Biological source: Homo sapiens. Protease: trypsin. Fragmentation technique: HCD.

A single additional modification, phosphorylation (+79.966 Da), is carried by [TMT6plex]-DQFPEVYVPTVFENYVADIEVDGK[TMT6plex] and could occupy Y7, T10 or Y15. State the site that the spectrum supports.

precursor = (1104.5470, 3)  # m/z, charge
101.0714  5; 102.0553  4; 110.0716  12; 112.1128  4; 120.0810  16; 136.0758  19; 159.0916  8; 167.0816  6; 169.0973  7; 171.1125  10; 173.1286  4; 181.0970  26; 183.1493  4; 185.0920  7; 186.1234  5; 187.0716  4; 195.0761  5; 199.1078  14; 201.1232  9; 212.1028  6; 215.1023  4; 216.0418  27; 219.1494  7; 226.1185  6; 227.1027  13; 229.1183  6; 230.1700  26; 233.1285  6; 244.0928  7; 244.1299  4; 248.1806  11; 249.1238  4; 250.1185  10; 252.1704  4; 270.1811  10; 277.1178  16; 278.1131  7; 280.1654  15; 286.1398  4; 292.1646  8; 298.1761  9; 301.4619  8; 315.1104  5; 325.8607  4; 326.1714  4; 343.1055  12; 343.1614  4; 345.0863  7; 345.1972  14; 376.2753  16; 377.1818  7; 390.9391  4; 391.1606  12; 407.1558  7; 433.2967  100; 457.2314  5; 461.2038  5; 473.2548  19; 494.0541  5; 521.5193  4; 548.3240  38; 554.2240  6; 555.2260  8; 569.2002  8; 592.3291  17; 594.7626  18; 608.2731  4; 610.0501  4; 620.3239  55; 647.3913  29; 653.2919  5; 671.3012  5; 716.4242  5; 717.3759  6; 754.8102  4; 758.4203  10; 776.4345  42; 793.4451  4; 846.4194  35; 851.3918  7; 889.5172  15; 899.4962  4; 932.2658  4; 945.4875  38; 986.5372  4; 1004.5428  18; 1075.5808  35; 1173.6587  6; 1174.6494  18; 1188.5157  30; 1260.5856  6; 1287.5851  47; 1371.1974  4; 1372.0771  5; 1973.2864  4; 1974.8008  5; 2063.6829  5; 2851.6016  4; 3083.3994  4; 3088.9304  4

The site is Y7, that is, [TMT6plex]-DQFPEVY[Phospho]VPTVFENYVADIEVDGK[TMT6plex]. The assignment to Y7 agrees with b7 at 1188.5157 and b8 at 1287.5851, while the assignment to T10 does not. The observation of b7 at 1188.5157 and b8 at 1287.5851 is consistent with Y7 and inconsistent with Y15.

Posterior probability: 99%
Peak labels:
Q immonium 101.0714
E immonium 102.0553
F immonium 120.0810
Y immonium 136.0758
internal VA 171.1125
internal TV-CO 173.1286
internal PT-H2O 181.0970
internal AD 187.0716
internal PT 199.1078
internal TV 201.1232
internal VD 215.1023
Y(ph) immonium 216.0418
internal PE 227.1027
internal EV 229.1183
whole tag 230.1700
internal EN 244.0928
internal FE-CO 249.1238
internal NY-CO 250.1185
internal FE 277.1178
internal NY 278.1131
internal VPT-H2O 280.1654
internal VAD 286.1398
internal VPT 298.1761
internal VY[Phospho]-CO 315.1104
internal PEV 326.1714
internal VY[Phospho] 343.1055
b1 345.1972
y1 376.2753
internal NYV 377.1818
internal FEN 391.1606
internal ENY 407.1558
y2 433.2967
internal DIEV 457.2314
b2 473.2548
y3 548.3240
internal FENY 554.2240
internal PEVY[Phospho] 569.2002
a3 592.3291
b3 620.3239
y4 647.3913
b4 717.3759
y5-H2O 758.4203
y5 776.4345
b5 846.4194
y6 889.5172
b6 945.4875
y7-H2O 986.5372
y7 1004.5428
y8 1075.5808
y9 1174.6494
b7 1188.5157
b8 1287.5851